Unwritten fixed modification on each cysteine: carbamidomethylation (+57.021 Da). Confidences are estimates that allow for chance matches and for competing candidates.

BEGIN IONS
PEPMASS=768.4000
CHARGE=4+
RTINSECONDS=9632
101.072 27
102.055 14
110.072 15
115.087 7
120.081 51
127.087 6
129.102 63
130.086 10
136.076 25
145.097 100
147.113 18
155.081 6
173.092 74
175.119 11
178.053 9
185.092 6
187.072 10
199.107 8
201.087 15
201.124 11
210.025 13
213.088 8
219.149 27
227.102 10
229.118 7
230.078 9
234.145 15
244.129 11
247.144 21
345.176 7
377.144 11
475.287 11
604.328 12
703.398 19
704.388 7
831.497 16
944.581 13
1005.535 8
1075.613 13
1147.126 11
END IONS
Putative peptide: TAAENDFVTLKKDVDNAYMIKVELQSK
Probability: 90%
Next best: n/a
Molecular formula: C135H220N34O45S; Calculated mass: 3069.5693 Da; Bond coverage: 10 of 26; From protein: Keratin, type II cytoskeletal 2 epidermal (KRT2, P35908); Residues: 276-302; Organism: Homo sapiens; Order not fixed by the main ion series: T1-A2, E4-Y18, L24-Q25
Matched peaks:
ion	m/z
Imm-Q	101.072
Imm-E	102.055
Imm-F	120.081
y1-H2O	129.102
y1-NH3	130.086
Imm-Y	136.076
a2	145.097
y1	147.113
b2-H2O	155.081
b2	173.092
internal AE	201.087
internal VT	201.124
internal FV-CO	219.149
internal VE	229.118
internal ND	230.078
y2	234.145
b3	244.129
internal FV	247.144
y3-NH3	345.176
internal NDF	377.144
y4	475.287
y5	604.328
y6	703.398
y7	831.497
y8	944.581
y9	1075.613

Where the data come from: The origin of the sample is Homo sapiens. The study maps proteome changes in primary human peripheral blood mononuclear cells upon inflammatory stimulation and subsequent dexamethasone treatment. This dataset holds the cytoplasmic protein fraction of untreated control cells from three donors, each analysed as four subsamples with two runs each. Sample details: material: peripheral blood mononuclear cells; treatment: untreated control; extract: cytoplasmic proteins; method: LC-MS/MS, Q Exactive. Digestion was done with trypsin. Spectra were acquired by HCD fragmentation.